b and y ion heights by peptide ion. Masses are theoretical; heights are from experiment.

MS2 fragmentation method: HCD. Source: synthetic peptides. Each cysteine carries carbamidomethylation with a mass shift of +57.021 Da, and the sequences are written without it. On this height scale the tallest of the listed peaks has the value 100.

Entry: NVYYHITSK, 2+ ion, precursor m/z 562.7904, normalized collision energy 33
	147.113 [27] y1
	214.119 [35] b2
	234.145 [8] y2
	335.193 [14] y3
	377.182 [12] b3
	448.277 [15] y4
	456.235 [10] y7(2+)
	505.769 [9] y8(2+)
	585.336 [24] y5
	677.304 [6] b5
	748.399 [39] y6
	911.462 [100] y7

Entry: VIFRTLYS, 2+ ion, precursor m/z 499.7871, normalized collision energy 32
	106.050 [9] y1
	213.160 [9] b2
	269.113 [11] y2
	516.329 [3] b4
	617.377 [10] b5
	639.346 [4] y5
	730.461 [35] b6
	786.414 [100] y6
	893.524 [10] b7
	899.499 [18] y7

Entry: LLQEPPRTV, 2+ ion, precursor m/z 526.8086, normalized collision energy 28
	118.086 [3] y1
	219.134 [1] y2
	227.175 [18] b2
	285.174 [21] y5(2+)
	355.234 [16] b3
	413.725 [12] y7(2+)
	470.267 [5] y8(2+)
	472.288 [7] y4
	484.277 [9] b4
	569.341 [100] y5
	698.383 [41] y6
	826.442 [50] y7
	939.526 [5] y8

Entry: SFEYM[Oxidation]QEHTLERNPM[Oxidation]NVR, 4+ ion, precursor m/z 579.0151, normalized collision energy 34
	175.119 [54] y1
	235.108 [100] b2
	316.663 [11] y5(2+)
	364.150 [25] b3
	451.735 [21] y7(2+)
	461.570 [14] y11(3+)
	516.256 [18] y8(2+)
	535.266 [11] y4
	547.271 [25] y13(3+)
	572.798 [29] y9(2+)
	596.282 [46] y14(3+)
	623.322 [71] y10(2+)
	632.318 [18] y5
	650.637 [75] y15(3+)
	691.852 [93] y11(2+)
	693.651 [32] y16(3+)
	742.674 [11] y17(3+)
	746.361 [11] y6
	756.373 [57] y12(2+)
	820.402 [61] y13(2+)
	893.920 [14] y14(2+)

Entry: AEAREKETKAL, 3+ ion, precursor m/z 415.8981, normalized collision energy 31
	132.102 [47] y1
	201.087 [41] b2
	203.139 [30] y2
	331.234 [15] y3
	432.282 [21] y4
	522.278 [74] b9(2+)
	523.304 [100] y9(2+)
	557.268 [11] b5
	557.796 [19] b10(2+)
	587.825 [59] y10(2+)
	685.363 [28] b6
	814.405 [25] b7
	915.453 [13] b8

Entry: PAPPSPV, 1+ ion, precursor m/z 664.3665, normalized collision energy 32
	169.097 [5] b2
	215.139 [9] y2
	266.150 [2] b3
	302.171 [3] y3
	363.203 [2] b4
	399.224 [6] y4
	450.235 [4] b5
	496.277 [100] y5
	567.314 [2] y6

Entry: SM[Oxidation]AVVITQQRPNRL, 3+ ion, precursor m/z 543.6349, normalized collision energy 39
	132.102 [3] y1
	235.075 [76] b2
	288.203 [3] y2
	306.112 [47] b3
	328.204 [2] y5(2+)
	392.233 [3] y6(2+)
	402.246 [2] y3
	405.180 [5] b4
	456.262 [5] y7(2+)
	499.299 [28] y4
	506.786 [35] y8(2+)
	563.328 [36] y9(2+)
	612.862 [91] y10(2+)
	662.396 [55] y11(2+)
	697.915 [100] y12(2+)
	749.401 [3] b13(2+)
	783.458 [2] y6
	1012.565 [4] y8
	1125.649 [3] y9

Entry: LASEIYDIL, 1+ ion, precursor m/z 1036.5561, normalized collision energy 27
	185.128 [7] b2
	245.186 [7] y2
	272.160 [7] b3
	401.203 [100] b4
	514.287 [58] b5
	523.276 [8] y4
	677.350 [16] b6
	792.377 [97] b7
	905.461 [26] b8

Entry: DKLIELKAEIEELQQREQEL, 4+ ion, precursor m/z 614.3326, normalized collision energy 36
	132.102 [100] y1
	244.129 [53] b2
	261.145 [7] y2
	357.213 [49] b3
	389.203 [3] y3
	470.297 [38] b4
	520.803 [16] b9(2+)
	577.345 [15] b10(2+)
	599.340 [24] b5
	641.866 [27] b11(2+)
	646.362 [4] b16(3+)
	674.347 [20] y5
	689.376 [9] b17(3+)
	706.388 [52] b12(2+)
	712.424 [36] b6
	762.930 [10] b13(2+)
	802.405 [52] y6
	840.519 [9] b7
	911.556 [7] b8
	930.464 [29] y7
	1033.560 [7] b17(2+)
	1040.599 [17] b9
	1097.589 [6] b18(2+)
	1153.683 [5] b10
	1282.725 [7] b11

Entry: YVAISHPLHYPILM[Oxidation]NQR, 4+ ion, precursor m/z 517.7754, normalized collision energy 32
	175.119 [11] y1
	263.139 [57] b2
	282.632 [2] y4(2+)
	303.178 [8] y2
	334.176 [12] b3
	336.179 [1] b6(2+)
	339.174 [10] y5(2+)
	340.187 [2] b9(3+)
	394.542 [3] b10(3+)
	395.716 [2] y6(2+)
	417.220 [34] y3
	426.893 [2] b11(3+)
	444.242 [100] y7(2+)
	447.260 [3] b4
	509.777 [38] b9(2+)
	512.270 [9] y12(3+)
	525.774 [15] y8(2+)
	541.280 [9] y13(3+)
	564.256 [53] y4
	578.975 [6] y14(3+)
	589.308 [1] b15(3+)
	591.309 [19] b10(2+)
	594.303 [10] y9(2+)
	602.654 [21] y15(3+)
	635.677 [5] y16(3+)
	639.835 [5] b11(2+)
	650.845 [2] y10(2+)
	671.351 [3] b6
	677.340 [82] y5
	696.377 [6] b12(2+)
	699.372 [39] y11(2+)
	767.901 [6] y12(2+)
	768.404 [7] b7
	790.424 [20] y6
	811.417 [22] y13(2+)
	867.959 [5] y14(2+)
	881.488 [3] b8
	887.477 [75] y7
	903.478 [3] y15(2+)
	1018.547 [11] b9
	1050.540 [9] y8
	1181.610 [2] b10
	1187.599 [3] y9
	1397.736 [2] y11

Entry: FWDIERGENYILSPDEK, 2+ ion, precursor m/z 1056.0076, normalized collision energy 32
	147.113 [9] y1
	276.155 [48] y2
	334.155 [5] b2
	391.182 [9] y3
	449.182 [8] b3
	488.235 [100] y4
	574.262 [3] b9(2+)
	575.267 [71] y5
	655.794 [8] b10(2+)
	688.351 [27] y6
	710.857 [3] y12(2+)
	712.336 [3] b11(2+)
	801.435 [7] y7
	831.920 [10] y14(2+)
	847.410 [5] b6
	889.434 [2] y15(2+)
	964.499 [3] y8
	982.473 [3] y16(2+)
	982.955 [3] b16(2+)
	1033.474 [7] b8
	1078.542 [3] y9
	1147.517 [7] b9
	1264.606 [2] y11
	1310.580 [12] b10
	1423.664 [19] b11
	1536.748 [22] b12
	1623.780 [18] b13
	1835.860 [3] b15